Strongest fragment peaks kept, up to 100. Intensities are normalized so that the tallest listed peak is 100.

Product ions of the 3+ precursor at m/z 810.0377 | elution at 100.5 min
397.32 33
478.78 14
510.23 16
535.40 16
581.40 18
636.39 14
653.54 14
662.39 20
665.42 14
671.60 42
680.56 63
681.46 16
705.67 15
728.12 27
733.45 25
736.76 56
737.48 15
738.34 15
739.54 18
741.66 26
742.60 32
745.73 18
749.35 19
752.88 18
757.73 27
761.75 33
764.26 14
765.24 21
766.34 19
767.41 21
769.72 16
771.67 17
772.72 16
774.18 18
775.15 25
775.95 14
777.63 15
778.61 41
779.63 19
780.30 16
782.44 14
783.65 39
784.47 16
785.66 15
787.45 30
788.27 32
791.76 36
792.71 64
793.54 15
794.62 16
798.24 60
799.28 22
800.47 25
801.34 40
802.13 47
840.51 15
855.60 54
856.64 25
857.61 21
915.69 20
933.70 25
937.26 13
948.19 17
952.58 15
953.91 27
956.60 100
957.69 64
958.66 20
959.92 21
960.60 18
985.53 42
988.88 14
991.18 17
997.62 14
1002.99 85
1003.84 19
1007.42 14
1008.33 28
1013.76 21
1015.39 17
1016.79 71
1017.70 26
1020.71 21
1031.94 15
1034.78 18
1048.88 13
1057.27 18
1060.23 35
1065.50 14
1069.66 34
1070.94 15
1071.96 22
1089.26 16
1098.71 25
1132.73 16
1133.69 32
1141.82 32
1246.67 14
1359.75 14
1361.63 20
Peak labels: 397.32 y3; 581.40 y5; 671.60 b12-H2O(2+) or y12(2+); 680.56 b12(2+); 736.76 b13(2+); 778.61 b14-H2O(2+); 787.45 b14(2+); 855.60 y7; 856.64 y7 M+1; 956.60 y8; 957.69 y8 M+1; 985.53 b8; 1016.79 b18(2+); 1060.23 b19(2+); 1069.66 y9; 1141.82 b20(2+); 1359.75 b12
Rank 1: SFSTFD[Carbamidomethyl]KDTDSAITNC[Carbamidomethyl]ALSYK
Confidence in the match: long shot
Not ruled out: [Carbamidomethyl]-SFSTFDKDTDSAITNC[Carbamidomethyl]ALSYK (long shot); SFSTFDKD[Carbamidomethyl]TDSAITNC[Carbamidomethyl]ALSYK (long shot)
Too few site-determining ions to place the modification firmly.
Neutral mass: 2427.091 Da

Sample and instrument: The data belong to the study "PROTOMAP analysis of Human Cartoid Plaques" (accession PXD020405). Material from Homo sapiens was analysed. Recorded for this sample: material: carotid atherosclerotic plaque tissue; clinical group: carotid atherosclerosis; method: SDS-PAGE in-gel tryptic digest, label-free LC-MS/MS; fraction: gel band 1. Protease used: trypsin. Fragment ions were generated by CID. Fragment masses are of low resolution, good to about 0.5 m/z.